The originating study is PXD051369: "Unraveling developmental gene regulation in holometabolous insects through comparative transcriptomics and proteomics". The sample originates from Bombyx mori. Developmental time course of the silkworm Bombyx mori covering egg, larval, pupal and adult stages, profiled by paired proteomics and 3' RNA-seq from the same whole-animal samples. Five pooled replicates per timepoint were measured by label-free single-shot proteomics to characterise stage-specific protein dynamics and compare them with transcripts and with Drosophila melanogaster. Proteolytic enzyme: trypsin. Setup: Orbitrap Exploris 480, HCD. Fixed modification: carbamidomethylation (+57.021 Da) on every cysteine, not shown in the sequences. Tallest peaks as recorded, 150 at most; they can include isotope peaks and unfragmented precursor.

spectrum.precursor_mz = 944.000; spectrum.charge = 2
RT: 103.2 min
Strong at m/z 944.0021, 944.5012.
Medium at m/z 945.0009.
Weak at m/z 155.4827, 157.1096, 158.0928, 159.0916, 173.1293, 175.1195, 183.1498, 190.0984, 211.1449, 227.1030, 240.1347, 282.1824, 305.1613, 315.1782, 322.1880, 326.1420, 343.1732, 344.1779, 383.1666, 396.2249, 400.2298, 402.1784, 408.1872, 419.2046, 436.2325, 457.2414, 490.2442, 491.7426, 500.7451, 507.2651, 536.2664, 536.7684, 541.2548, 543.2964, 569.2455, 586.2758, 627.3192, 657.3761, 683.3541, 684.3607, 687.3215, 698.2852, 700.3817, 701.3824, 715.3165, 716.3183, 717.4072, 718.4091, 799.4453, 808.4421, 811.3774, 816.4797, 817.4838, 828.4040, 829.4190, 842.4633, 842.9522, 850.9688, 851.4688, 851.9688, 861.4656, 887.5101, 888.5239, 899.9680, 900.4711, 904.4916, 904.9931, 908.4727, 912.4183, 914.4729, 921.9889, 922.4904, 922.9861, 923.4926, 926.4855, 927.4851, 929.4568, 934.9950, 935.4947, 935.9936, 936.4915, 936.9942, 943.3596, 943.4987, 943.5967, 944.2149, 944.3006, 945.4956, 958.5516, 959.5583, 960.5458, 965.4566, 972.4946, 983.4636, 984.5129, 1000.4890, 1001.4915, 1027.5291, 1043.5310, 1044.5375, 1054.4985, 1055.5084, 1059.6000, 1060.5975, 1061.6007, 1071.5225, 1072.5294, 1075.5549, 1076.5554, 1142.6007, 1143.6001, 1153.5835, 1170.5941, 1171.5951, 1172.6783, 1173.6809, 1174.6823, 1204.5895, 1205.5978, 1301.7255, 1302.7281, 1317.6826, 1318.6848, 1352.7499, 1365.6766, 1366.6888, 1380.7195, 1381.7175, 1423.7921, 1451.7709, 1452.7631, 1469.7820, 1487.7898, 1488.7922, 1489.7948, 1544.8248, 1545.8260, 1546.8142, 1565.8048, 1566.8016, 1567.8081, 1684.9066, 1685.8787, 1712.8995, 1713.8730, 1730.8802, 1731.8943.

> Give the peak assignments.
175.1195,y1
322.1880,y2
436.2325,y3
507.2651,y4
717.4072,y6
816.4797,y7
887.5101,y8
958.5516,y9
1059.6000,y10
1172.6783,y11
1301.7255,y12
1487.7898,y13
1544.8248,y14
850.9688,y15++
908.4727,y16++
343.1732,b3
586.2758,b5
715.3165,b6
828.4040,b7
929.4568,b8
1000.4890,b9
500.7451,b9++
1071.5225,b10
536.2664,b10++
1170.5941,b11
1380.7195,b13
1451.7709,b14
1565.8048,b15
1712.8995,b16
157.1096,y1-H2O
158.0928,y1-NH3
305.1613,y2-NH3
419.2046,y3-NH3
490.2442,y4-NH3
700.3817,y6-NH3
799.4453,y7-NH3
1469.7820,y13-H2O
842.4633,y15-NH3++
899.9680,y16-NH3++
383.1666,b4-NH3
569.2455,b5-NH3
698.2852,b6-NH3
811.3774,b7-NH3
912.4183,b8-NH3
983.4636,b9-NH3
491.7426,b9-H2O++
1054.4985,b10-NH3
315.1782,a3
687.3215,a6
972.4946,a9
1043.5310,a10
1142.6007,a11
934.9950,prec-H2O++
935.4947,prec-NH3++
944.0021,prec++
183.1498,PL-CO internal
211.1449,PL internal
282.1824,PLA internal
396.2249,PLAN internal
543.2964,PLANF internal
159.0916,imm W
344.1779,b3 isotope
536.7684,b10++ isotope
701.3824,y6-NH3 isotope
716.3183,b6 isotope
718.4091,y6 isotope
817.4838,y7 isotope
851.4688,y15++ isotope
851.9688,y15++ 2nd isotope
900.4711,y16-NH3++ isotope
935.9936,prec-NH3++ isotope
936.4915,prec-NH3++ 2nd isotope
936.9942,prec-NH3++ 3rd isotope
944.5012,prec++ isotope
945.0009,prec++ 2nd isotope
945.4956,prec++ 3rd isotope
959.5583,y9 isotope
1001.4915,b9 isotope
1044.5375,a10 isotope
1055.5084,b10-NH3 isotope
1060.5975,y10 isotope
1061.6007,y10 2nd isotope
1072.5294,b10 isotope
1143.6001,a11 isotope
1171.5951,b11 isotope
1173.6809,y11 isotope
1174.6823,y11 2nd isotope
1302.7281,y12 isotope
1381.7175,b13 isotope
1452.7631,b14 isotope
1488.7922,y13 isotope
1489.7948,y13 2nd isotope
1545.8260,y14 isotope

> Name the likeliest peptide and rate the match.
ADRGWELTAAVPLANFR
Reliability: 99%
Other contenders: none

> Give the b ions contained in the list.
b3, b5, b6, b7, b8, b9, b10, b11, b13, b14, b15 and b16.

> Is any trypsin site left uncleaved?
The enzyme failed to cut after R3, giving a count of 1.

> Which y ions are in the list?
y1, y2, y3, y4, y6, y7, y8, y9, y10, y11, y12, y13, y14, y15 and y16.